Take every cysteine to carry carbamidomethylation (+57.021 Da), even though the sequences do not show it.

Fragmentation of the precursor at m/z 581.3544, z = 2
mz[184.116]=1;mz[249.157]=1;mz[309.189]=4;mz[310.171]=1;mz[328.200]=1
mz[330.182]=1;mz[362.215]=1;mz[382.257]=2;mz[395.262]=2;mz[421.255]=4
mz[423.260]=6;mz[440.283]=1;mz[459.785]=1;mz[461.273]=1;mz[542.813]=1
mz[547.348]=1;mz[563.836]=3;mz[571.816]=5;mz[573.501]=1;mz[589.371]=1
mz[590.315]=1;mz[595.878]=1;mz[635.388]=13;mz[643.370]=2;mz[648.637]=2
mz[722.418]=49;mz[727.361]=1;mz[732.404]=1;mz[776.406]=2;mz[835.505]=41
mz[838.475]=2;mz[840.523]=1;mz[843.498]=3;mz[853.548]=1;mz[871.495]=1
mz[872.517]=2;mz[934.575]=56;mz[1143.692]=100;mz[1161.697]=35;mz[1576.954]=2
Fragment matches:
mz,ion
421.255,y3
635.388,y4
722.418,y5
835.505,y6
934.575,y7
440.283,b4
309.189,b3-H2O
423.260,b4-NH3
871.495,b7-NH3
1161.697,parent
461.273,int. K[hydroxyisobutyryl]FV
Top hit: QVVLSK[hydroxyisobutyryl]FVR (90%)
Modified residues: hydroxyisobutyrylation on K6 | Molecular formula: C54H92N14O14 | Calculated monoisotopic mass: 1160.6917 Da | Explained intensity: 59% | Bonds covered: 5 of 8 | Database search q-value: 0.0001 | Protein's organism: Mus musculus | Neutral mass: 1160.694 Da

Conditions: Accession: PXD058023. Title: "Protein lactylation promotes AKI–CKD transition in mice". The sample material stems from Mus musculus. The sample: material: kidney. Peptides were produced with trypsin as the protease. Source instrument: timsTOF Pro. Processing: isotope clusters collapsed and converted to charge 1; other peaks left as measured.